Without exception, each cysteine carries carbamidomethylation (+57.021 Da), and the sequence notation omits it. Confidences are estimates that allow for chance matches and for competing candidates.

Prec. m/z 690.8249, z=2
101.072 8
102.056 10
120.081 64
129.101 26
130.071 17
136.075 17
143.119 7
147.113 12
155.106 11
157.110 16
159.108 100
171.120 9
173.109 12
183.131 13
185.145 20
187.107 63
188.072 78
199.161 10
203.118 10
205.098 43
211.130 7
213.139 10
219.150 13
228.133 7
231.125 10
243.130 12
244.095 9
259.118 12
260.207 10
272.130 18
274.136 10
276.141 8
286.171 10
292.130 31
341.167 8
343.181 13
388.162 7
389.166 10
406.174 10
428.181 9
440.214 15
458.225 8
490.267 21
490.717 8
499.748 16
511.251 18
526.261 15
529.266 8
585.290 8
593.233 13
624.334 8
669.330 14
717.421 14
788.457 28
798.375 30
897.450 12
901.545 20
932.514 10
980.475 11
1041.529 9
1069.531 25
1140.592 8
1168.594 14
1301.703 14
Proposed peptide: SVVGDALEFGNSW
Match probability: 99%
Theoretical neutral mass: 1379.6357 Da; Share of listed intensity explained: 28%; Cleavages seen: 6 of 12; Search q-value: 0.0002; Species: Homo sapiens; Precursor neutral mass: 1379.635 Da; Specificity: one end was not made by the enzyme; Order not shown by the fragments: S1-V2, V3-D5, L7-G10
Peak labels:
101.072 8 ?
102.056 10 immonium E
120.081 64 immonium F
129.101 26 ?
130.071 17 ?
136.075 17 ?
143.119 7 ?
147.113 12 ?
155.106 11 ?
157.110 16 ?
159.108 100 ?
171.120 9 ?
173.109 12 ?
183.131 13 ?
185.145 20 ?
187.107 63 b2
188.072 78 ?
199.161 10 ?
203.118 10 ?
205.098 43 y1
211.130 7 ?
213.139 10 ?
219.150 13 ?
228.133 7 ?
231.125 10 ?
243.130 12 ?
244.095 9 int GDA
259.118 12 ?
260.207 10 ?
272.130 18 ?
274.136 10 ?
276.141 8 ?
286.171 10 ?
292.130 31 y2
341.167 8 ?
343.181 13 ?
388.162 7 y3-H2O
389.166 10 ?
406.174 10 y3
428.181 9 ?
440.214 15 b5-H2O
458.225 8 b5
490.267 21 ?
490.717 8 ?
499.748 16 ?
511.251 18 b6-H2O
526.261 15 ?
529.266 8 b6
585.290 8 ?
593.233 13 y5-NH3
624.334 8 b7-H2O
669.330 14 ?
717.421 14 ?
788.457 28 ?
798.375 30 ?
897.450 12 ?
901.545 20 ?
932.514 10 ?
980.475 11 ?
1041.529 9 ?
1069.531 25 ?
1140.592 8 ?
1168.594 14 ?
1301.703 14 ?

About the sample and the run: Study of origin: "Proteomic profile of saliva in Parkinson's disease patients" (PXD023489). The sample was sourced from Homo sapiens. The sample: material: saliva. The peptides come from proteins digested with trypsin. For these measurements the instrument was Q Exactive.